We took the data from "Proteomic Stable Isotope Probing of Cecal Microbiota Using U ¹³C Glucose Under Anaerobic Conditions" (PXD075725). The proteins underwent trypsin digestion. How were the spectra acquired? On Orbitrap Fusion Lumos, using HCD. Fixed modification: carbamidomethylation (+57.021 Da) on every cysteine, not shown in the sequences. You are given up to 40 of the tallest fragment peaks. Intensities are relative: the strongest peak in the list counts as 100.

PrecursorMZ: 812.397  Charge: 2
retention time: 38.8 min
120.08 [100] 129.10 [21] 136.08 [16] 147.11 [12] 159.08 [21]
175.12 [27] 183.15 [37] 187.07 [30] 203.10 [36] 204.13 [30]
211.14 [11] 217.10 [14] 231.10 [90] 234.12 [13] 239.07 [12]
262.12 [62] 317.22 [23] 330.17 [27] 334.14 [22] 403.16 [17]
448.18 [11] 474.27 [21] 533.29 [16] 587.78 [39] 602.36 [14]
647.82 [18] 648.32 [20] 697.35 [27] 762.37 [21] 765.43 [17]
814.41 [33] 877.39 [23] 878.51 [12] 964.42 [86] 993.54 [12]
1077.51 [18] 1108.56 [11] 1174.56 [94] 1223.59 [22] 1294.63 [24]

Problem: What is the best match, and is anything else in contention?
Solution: TEVADDDLYKAIDR (prob. 0.99)

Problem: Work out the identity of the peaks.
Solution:
ion	m/z
Y immonium	136.08
y1	175.12
a2	203.10
b2	231.10
b3	330.17
y4	474.27
y5	602.36
y11²⁺	647.82
y12²⁺	697.35
y6	765.43
y7	878.51
y8	993.54
y9	1108.56
y10	1223.59
y11	1294.63
Likely interfering peptide: GEFNPISDNDSELGK (2+), giving y1 147.11, b2 187.07, y2 204.13, y3 317.22, b3 334.14, b4 448.18, y5 533.29, y6 648.32, y7 762.37, y8 877.39, y9 964.42, y10 1077.51, y11 1174.56